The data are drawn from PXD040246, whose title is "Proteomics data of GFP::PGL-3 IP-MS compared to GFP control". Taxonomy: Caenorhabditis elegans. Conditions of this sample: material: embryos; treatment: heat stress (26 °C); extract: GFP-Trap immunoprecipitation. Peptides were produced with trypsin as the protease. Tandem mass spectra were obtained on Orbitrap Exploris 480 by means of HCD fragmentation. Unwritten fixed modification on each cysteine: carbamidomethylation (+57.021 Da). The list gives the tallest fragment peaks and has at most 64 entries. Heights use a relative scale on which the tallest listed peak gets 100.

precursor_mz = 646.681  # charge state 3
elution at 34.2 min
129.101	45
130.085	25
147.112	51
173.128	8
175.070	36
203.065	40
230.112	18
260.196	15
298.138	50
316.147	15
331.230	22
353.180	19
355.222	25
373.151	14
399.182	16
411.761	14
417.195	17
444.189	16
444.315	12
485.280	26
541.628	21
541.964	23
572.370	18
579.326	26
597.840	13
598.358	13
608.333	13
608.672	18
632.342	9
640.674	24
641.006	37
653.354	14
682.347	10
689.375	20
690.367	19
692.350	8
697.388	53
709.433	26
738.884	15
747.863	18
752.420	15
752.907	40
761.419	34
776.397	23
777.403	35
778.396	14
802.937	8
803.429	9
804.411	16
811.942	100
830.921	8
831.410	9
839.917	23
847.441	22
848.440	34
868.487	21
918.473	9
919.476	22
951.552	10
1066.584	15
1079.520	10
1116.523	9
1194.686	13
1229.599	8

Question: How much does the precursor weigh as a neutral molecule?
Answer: First m/z − 1.00728, then × 3: 1937.021 Da.

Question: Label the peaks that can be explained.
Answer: y1-H2O at 129.101; y1-NH3 at 130.085; y1 at 147.112; a2 at 175.070; b2 at 203.065; internal-TQ at 230.112; y2 at 260.196; b3-H2O at 298.138; b3 at 316.147; y3 at 331.230; y6++ at 355.222; b4-H2O at 399.182; y7++ at 411.761; b4 at 417.195; y4 at 444.315; y14+++ at 541.628; y14+++ 13C at 541.964; y5 at 572.370; y15+++ at 579.326; y10++ at 597.840; y16+++ at 608.333; y16+++ 13C at 608.672; precursor-H2O+++ at 640.674; precursor-NH3+++ at 641.006; y11-NH3++ at 653.354; y12++ at 697.388; y6 at 709.433; b13++ at 747.863; y13-H2O++ at 752.420; y13-NH3++ at 752.907; y13++ at 761.419; y14-H2O++ at 802.937; y14-NH3++ at 803.429; b14++ at 804.411; y14++ at 811.942; b15-H2O++ at 830.921; b15-NH3++ at 831.410; b15++ at 839.917; y15++ at 868.487; y8 at 951.552; y9 at 1066.584; b10 at 1116.523; y10 at 1194.686; b11 at 1229.599

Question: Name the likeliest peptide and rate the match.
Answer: DSLTQAQKDELHQIALK
Confidence in the match: near certain